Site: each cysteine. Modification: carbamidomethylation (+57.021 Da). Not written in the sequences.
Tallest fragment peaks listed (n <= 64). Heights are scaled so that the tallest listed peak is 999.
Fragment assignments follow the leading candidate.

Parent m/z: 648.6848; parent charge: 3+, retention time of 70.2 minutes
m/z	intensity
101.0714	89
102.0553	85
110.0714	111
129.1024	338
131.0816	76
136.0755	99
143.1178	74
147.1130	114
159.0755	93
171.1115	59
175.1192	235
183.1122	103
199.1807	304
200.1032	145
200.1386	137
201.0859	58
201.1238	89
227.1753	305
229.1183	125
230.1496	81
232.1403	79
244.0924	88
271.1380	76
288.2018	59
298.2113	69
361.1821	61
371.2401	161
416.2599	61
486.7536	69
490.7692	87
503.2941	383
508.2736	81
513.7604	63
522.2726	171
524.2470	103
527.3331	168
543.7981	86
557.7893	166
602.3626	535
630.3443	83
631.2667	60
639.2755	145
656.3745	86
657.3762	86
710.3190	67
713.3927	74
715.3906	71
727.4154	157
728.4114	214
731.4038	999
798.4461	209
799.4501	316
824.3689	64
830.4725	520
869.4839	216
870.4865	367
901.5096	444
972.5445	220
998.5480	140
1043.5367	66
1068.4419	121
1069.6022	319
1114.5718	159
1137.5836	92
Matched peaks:
175.1192 y1 +R
288.2018 y2 +L
416.2599 y3 +Q
503.2941 y4 +S
602.3626 y5 +V
731.4038 y6 +E
830.4725 y7 +V
901.5096 y8 +A
972.5445 y9 +A
230.1496 b2 +TK
715.3906 b6
486.7536 b8(2+) +QE
1043.5367 b9 +A
522.2726 b9(2+)
1114.5718 b10 +A
557.7893 b10(2+)
713.3927 y6-H2O
171.1115 b3-NH3(2+)
513.7604 b9-NH3(2+)
201.0859 int(EA)
201.1238 int(ID-CO)
229.1183 int(ID)
244.0924 int(DQ)
101.0714 immonium Q
102.0553 immonium E
Proposed sequence: TKKEIDQEAAVEVSQLR [confident]
Mods: none | Formula: C82H142N24O30 | Backbone bonds with an ion: 11 of 16 | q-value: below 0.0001 | Source protein: Cytochrome b-c1 complex subunit Rieske, mitochondrial (Uqcrfs1, Q9CR68) | Organism: Mus musculus | Order not fixed by the main ion series: T1-K2, K3-D6, Q7-E8

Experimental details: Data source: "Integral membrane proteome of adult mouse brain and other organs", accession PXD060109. Sample origin: Mus musculus. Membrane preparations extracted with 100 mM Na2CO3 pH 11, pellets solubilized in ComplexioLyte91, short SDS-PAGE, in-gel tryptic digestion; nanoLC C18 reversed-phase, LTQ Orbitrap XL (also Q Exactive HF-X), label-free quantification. Conditions of this sample: genotype: wild type; material: heart; extract: integral membrane fraction (carbonate-extracted); time: adult. Cleaved with trypsin.